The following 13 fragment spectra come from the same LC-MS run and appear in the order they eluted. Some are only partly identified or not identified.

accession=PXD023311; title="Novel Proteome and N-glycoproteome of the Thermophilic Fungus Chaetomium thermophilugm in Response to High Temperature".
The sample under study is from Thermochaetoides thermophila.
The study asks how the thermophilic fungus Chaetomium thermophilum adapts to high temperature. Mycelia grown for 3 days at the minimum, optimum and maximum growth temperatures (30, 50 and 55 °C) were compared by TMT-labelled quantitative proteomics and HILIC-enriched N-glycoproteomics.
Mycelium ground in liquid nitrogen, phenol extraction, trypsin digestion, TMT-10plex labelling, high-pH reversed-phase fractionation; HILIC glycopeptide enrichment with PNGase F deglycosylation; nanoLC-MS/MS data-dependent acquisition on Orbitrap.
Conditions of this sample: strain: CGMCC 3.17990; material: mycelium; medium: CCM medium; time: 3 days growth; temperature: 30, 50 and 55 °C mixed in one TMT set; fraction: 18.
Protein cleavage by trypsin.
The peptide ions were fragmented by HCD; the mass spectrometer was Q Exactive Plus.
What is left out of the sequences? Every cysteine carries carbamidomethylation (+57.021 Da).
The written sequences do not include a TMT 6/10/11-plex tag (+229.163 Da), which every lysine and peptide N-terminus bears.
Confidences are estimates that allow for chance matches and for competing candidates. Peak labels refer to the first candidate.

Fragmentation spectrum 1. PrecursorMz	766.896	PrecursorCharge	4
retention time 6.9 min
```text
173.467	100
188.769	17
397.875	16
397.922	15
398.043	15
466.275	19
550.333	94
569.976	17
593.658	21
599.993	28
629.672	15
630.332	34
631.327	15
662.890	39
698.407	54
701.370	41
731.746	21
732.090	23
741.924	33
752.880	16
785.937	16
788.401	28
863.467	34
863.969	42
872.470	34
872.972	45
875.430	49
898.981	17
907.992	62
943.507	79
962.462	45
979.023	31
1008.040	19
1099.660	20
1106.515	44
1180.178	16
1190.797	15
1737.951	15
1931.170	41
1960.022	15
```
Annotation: {"y5": 630.332, "y6": 701.370, "y7": 788.401, "y8": 875.430, "y9": 962.462, "y11": 1106.515, "b5": 1099.660, "b5^2": 550.333, "b7^2": 662.890, "b8^2": 698.407, "b9^2": 741.924, "b12^2": 872.470, "b13^2": 907.992, "b14^2": 943.507, "b15^2": 979.023, "b12-H2O^2": 863.467, "b13-H2O^2": 898.981, "b12-H2O^2 13C": 863.969, "b12^2 13C": 872.972}
Suggested sequence: QKQQQPQASSSSAAAGSSSSAAQQQR isolated at M+2
Confidence: 99%
Explained intensity: 64%
Residues whose order the peaks leave open: Q1-Q5, P6-Q7, G16-S17, A22-R26

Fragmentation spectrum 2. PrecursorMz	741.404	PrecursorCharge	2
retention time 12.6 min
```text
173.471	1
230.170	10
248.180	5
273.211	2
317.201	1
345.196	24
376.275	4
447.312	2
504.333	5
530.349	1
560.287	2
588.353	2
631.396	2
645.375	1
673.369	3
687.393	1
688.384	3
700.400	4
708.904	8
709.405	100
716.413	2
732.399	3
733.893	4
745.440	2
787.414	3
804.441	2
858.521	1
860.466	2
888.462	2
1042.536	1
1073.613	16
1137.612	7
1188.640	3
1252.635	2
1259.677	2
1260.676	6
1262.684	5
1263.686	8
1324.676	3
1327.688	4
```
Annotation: {"y1": 376.275, "y2": 447.312, "y9": 1137.612, "b1": 345.196, "b4": 560.287, "b5": 673.369, "b6": 787.414, "b7": 888.462, "y3-CH4SO": 530.349, "y4-CH4SO": 631.396, "y5-CH4SO": 745.440, "y6-CH4SO": 858.521, "y9-CH4SO": 1073.613, "b9-CH4SO": 1042.536, "a1": 317.201, "a5": 645.375, "a7": 860.466, "p-CH4SO^2": 709.405, "p-H2O^2": 732.399, "cleaved tag": 230.170}
Suggested sequence: N[+0.9840]GSALNTM[+15.9949]AK
Confidence: 99%
Explained intensity: 72%
Residues whose order the peaks leave open: G2-A4

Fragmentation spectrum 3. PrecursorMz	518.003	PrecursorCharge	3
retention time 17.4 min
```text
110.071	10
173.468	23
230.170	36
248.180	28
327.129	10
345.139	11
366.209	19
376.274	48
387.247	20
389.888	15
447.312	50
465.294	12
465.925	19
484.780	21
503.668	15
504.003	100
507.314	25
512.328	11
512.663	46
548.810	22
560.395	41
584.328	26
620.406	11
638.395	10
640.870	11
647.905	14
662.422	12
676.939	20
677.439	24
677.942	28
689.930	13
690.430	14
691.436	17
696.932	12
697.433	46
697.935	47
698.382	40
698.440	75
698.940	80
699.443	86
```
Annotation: nothing assigned
Suggested sequence: unidentified

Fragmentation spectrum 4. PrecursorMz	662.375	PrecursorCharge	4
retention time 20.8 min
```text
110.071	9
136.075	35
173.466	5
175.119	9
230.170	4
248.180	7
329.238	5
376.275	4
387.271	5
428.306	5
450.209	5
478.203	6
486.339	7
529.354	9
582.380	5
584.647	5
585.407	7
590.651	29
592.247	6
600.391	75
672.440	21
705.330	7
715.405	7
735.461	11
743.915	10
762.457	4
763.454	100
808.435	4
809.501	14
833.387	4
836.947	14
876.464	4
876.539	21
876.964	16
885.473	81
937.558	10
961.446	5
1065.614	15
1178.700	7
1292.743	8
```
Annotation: {"y1": 175.119, "y3": 387.271, "y4": 486.339, "y5": 585.407, "y6": 672.440, "y7": 809.501, "y8": 937.558, "y9": 1065.614, "y10": 1178.700, "y11": 1292.743, "y12^2": 715.405, "y13^2": 743.915, "y14^2": 808.435, "y15^2": 836.947, "y16^2": 885.473, "y16^3": 590.651, "b1": 329.238, "b2": 428.306, "b3": 529.354, "b4": 600.391, "b5": 763.454, "b6": 876.539, "y16-H2O^2": 876.464, "y16-NH3^2": 876.964, "b4-H2O": 582.380, "a5": 735.461, "internal PGEGH": 478.203, "internal PGEGHN": 592.247, "Imm-H": 110.071, "Imm-Y": 136.075, "cleaved tag": 230.170}
Suggested sequence: VVTAYIPGEGHNIQQHSVVLVR isolated at M+1
Confidence: 99%
Explained intensity: 92%
Residues whose order the peaks leave open: L20-V21

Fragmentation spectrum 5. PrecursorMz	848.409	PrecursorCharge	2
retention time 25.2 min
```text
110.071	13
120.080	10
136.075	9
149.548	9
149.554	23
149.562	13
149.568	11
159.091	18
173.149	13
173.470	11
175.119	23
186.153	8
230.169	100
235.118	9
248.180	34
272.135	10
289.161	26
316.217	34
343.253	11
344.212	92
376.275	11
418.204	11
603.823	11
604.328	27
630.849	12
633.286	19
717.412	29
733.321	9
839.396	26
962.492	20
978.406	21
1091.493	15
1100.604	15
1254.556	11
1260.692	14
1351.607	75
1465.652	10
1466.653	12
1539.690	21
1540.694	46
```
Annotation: {"y1": 175.119, "y2": 289.161, "y3": 418.204, "y5": 733.321, "y7": 978.406, "y8": 1091.493, "y9": 1254.556, "y10": 1351.607, "b1": 344.212, "b3": 604.328, "b4": 717.412, "b6": 962.492, "y2-NH3": 272.135, "a1": 316.217, "p-NH3^2": 839.396, "Imm-Y": 136.075, "Imm-W": 159.091, "cleaved tag": 230.169}
Suggested sequence: NPYIMNWEENR isolated at M+1
Confidence: 99%
Explained intensity: 62%
Residues whose order the peaks leave open: M5-N6, W7-E8

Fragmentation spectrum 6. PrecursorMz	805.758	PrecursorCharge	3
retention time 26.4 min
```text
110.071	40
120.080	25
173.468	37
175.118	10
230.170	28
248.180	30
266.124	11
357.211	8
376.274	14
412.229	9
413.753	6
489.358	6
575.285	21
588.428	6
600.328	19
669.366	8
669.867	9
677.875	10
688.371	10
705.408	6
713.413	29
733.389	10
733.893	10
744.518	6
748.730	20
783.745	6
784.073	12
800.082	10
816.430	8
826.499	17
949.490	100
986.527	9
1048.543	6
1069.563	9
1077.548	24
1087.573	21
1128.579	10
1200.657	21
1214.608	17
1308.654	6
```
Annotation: {"y1": 175.118, "y8": 949.490, "y9": 1077.548, "y10": 1214.608, "b4": 600.328, "b5": 713.413, "b6": 826.499, "b7": 986.527, "b8": 1087.573, "b9": 1200.657, "b10^2": 669.366, "b11^2": 733.389, "b8-H2O": 1069.563, "b13-H2O^2": 816.430, "internal HQ": 266.124, "Imm-H": 110.071, "Imm-F": 120.080, "cleaved tag": 230.170, "b10^2 13C": 669.867, "b11^2 13C": 733.893}
Suggested sequence: NGQAILCTIHQPSAMLFQR isolated at M+1
Confidence: 99%
Explained intensity: 64%
Residues whose order the peaks leave open: N1-A4, P12-Q18

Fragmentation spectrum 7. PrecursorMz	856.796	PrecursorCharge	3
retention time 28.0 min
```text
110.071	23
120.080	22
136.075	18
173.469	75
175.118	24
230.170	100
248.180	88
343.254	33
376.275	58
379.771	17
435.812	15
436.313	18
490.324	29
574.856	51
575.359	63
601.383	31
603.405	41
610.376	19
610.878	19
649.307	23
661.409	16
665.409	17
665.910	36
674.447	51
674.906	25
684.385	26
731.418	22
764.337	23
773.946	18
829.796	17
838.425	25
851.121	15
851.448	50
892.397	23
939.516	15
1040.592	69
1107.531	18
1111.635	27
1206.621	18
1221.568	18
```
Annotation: {"y1": 175.118, "y6": 649.307, "y7": 764.337, "y8": 892.397, "b4^2": 435.812, "b6^2": 574.856, "b7^2": 610.376, "b9^2": 731.418, "Imm-Y": 136.075, "cleaved tag": 230.170, "b4^2 13C": 436.313, "b6^2 13C": 575.359, "b7^2 13C": 610.878}
Suggested sequence: KGLIYDAQNTLQDICGSGR isolated at M+1
Confidence: 90%
Explained intensity: 32%
Residues whose order the peaks leave open: K1-I4, Y5-D6, Q8-N9, T10-L11, I14-G18

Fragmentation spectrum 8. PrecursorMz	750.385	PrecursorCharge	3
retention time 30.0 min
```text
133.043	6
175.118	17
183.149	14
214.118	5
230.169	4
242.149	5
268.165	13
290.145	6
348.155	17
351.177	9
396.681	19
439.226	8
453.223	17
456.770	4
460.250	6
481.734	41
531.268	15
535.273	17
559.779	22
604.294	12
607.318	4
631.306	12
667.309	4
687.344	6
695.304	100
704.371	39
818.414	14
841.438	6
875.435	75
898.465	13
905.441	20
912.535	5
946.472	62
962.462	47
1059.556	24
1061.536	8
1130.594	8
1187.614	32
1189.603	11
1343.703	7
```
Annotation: {"y1": 175.118, "y2": 290.145, "y4": 460.250, "y5": 607.318, "y6": 704.371, "y7": 818.414, "y8": 875.435, "y9": 946.472, "y10": 1059.556, "y11": 1130.594, "y12": 1187.614, "y14": 1343.703, "b3": 535.273, "b4": 695.304, "b6": 905.441, "b7": 962.462, "b8": 1061.536, "y6-NH3": 687.344, "b4-CH4SO": 631.306, "b6-CH4SO": 841.438, "b7-CH4SO": 898.465, "a4": 667.309, "internal GVG": 214.118, "internal GAL": 242.149, "internal PLG": 268.165, "Imm-C(cam)": 133.043, "cleaved tag": 230.169}
Suggested sequence: M[+15.9949]SACPLGVGALAGNPFGIDR isolated at M+1
Confidence: 99%
Explained intensity: 74%
Residues whose order the peaks leave open: M1-A3, P5-L6, G17-I18

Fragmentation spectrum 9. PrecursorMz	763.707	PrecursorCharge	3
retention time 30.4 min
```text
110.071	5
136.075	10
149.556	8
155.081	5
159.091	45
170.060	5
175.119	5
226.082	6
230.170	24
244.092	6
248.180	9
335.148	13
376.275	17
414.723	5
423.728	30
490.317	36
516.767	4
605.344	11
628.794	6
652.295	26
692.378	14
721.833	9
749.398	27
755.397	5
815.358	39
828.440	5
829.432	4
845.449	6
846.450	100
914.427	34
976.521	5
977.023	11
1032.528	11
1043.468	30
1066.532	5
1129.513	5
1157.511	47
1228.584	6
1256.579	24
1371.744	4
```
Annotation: {"y1": 376.275, "y2": 490.317, "y3": 605.344, "y4": 692.378, "y5": 749.398, "y6": 846.450, "y6^2": 423.728, "y7": 1032.528, "y7^2": 516.767, "b3": 652.295, "b4": 815.358, "b5": 914.427, "b6": 1043.468, "b7": 1157.511, "b8": 1256.579, "y6-H2O": 828.440, "y6-H2O^2": 414.723, "a7": 1129.513, "a8": 1228.584, "internal PG": 155.081, "internal EN-H2O": 226.082, "internal EN": 244.092, "Imm-Y": 136.075, "Imm-W": 159.091, "cleaved tag": 230.170}
Suggested sequence: FCDYVENVWPGSN[+0.9840]NK isolated at M+1
Confidence: 90%
Explained intensity: 85%
Residues whose order the peaks leave open: F1-D3

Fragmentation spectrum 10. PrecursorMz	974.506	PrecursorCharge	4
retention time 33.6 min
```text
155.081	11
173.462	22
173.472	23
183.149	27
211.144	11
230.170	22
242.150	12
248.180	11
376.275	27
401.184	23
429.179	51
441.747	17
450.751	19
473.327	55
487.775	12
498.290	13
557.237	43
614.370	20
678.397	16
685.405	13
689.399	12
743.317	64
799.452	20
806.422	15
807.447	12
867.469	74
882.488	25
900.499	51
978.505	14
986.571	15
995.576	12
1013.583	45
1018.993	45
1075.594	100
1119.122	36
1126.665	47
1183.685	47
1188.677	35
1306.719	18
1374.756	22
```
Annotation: {"y1": 376.275, "y2": 473.327, "y5": 867.469, "y9": 1306.719, "y16^2": 1018.993, "b4": 614.370, "b5": 685.405, "b6": 799.452, "b7": 900.499, "b8": 1013.583, "b9": 1126.665, "b10": 1183.685, "y6-NH3": 978.505, "b7-H2O": 882.488, "b8-H2O": 995.576, "internal GP": 155.081, "internal PI-CO": 183.149, "internal PI": 211.144, "internal LQ": 242.150, "cleaved tag": 230.170}
Suggested sequence: VGIDANTILGPIMAFDPNASCNSPTLQPCHPK isolated at M+1
Confidence: 90%
Explained intensity: 52%
Residues whose order the peaks leave open: V1-D4, P11-D16, P17-S23, P24-Q27, P28-H30

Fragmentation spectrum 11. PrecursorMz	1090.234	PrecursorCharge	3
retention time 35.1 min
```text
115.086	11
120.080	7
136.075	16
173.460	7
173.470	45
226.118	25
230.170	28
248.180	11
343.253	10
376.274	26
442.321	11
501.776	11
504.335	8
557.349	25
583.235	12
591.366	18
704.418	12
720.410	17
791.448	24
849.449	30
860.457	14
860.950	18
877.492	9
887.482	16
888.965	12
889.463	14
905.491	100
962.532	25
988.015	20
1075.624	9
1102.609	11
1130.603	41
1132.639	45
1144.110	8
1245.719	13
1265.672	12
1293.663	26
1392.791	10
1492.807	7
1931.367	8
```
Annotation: {"y1": 376.274, "y2": 504.335, "y3": 591.366, "y4": 720.410, "y5": 849.449, "y6": 962.532, "y7": 1075.624, "y8": 1132.639, "y9": 1245.719, "y10": 1392.791, "y13^2": 860.457, "y14^2": 888.965, "y16^2": 988.015, "b1": 343.253, "b2": 442.321, "b3": 557.349, "b4": 704.418, "b5": 791.448, "b6": 905.491, "b8": 1130.603, "b9": 1293.663, "b6-H2O": 887.482, "a6": 877.492, "a8": 1102.609, "a9": 1265.672, "internal PQ": 226.118, "internal PTGPN[+0.9840]D": 583.235, "Imm-F": 120.080, "Imm-Y": 136.075, "cleaved tag": 230.170, "y14^2 13C": 889.463}
Suggested sequence: IVDFSNPQYPTGPN[+0.9840]DFLGLLEESQK isolated at M+1
Confidence: 85%
Explained intensity: 84%
Residues whose order the peaks leave open: P7-Q8, P10-T11, P13-D15

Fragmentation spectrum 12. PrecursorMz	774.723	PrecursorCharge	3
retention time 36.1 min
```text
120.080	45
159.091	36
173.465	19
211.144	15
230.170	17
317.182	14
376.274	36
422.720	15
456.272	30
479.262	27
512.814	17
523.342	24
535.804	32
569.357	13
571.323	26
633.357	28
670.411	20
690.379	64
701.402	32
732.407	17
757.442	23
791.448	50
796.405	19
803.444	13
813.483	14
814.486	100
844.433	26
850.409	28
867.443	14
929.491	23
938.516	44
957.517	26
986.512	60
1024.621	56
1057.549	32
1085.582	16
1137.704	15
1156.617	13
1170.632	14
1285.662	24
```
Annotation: {"y1": 376.274, "y3": 633.357, "y3^2": 317.182, "y4": 690.379, "y5": 850.409, "b5": 791.448, "b6": 938.516, "b7": 1085.582, "b8": 1156.617, "b9": 1285.662, "Imm-F": 120.080, "Imm-W": 159.091, "cleaved tag": 230.170}
Suggested sequence: YVIADFFAEWCGPCK isolated at M+1
Confidence: 99%
Explained intensity: 37%
Residues whose order the peaks leave open: Y1-D5, P13-C14

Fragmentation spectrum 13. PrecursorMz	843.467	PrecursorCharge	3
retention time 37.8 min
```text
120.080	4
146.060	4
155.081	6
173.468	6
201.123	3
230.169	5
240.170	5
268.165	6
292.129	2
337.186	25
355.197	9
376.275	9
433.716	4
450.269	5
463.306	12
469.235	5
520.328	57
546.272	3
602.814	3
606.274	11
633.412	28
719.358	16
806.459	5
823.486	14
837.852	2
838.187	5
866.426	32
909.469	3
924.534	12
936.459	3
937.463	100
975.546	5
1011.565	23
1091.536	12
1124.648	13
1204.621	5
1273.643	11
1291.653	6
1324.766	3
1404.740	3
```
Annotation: {"y1": 376.275, "y2": 463.306, "y3": 520.328, "y4": 633.412, "y5": 823.486, "y6": 924.534, "y7": 1011.565, "y8": 1124.648, "y10": 1324.766, "b3": 606.274, "b4": 719.358, "b5": 866.426, "b6": 937.463, "b8": 1091.536, "b9": 1204.621, "b10": 1291.653, "b11": 1404.740, "y5-NH3": 806.459, "b10-H2O": 1273.643, "a6": 909.469, "internal PG": 155.081, "internal LS": 201.123, "internal PGL": 268.165, "internal TW[+3.9949]": 292.129, "internal PGLS": 355.197, "Imm-F": 120.080, "cleaved tag": 230.169}
Suggested sequence: CTDIFAPGLSILSTW[+3.9949]IGSK
Confidence: 90%
Explained intensity: 85%
Residues whose order the peaks leave open: C1-D3, P7-G8